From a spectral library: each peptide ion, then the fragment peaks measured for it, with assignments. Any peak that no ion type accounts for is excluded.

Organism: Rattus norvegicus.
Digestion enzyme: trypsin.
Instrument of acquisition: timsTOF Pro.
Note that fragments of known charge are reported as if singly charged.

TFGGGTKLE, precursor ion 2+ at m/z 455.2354
221.128 15 a(2)
249.122 3 b(2)
261.142 1 y(2)
273.118 4 internal GGGT
287.169 2 internal GTK
288.131 2 b(3)-H2O
371.230 1 y(3)-H2O
389.238 8 y(3)
400.254 2 internal GTKL
490.287 2 y(4)
547.307 6 y(5)
604.328 13 y(6)
631.319 1 b(7)-H2O
643.338 11 y(7)-H2O
661.349 100 y(7)
808.417 13 y(8)
Probability: 99%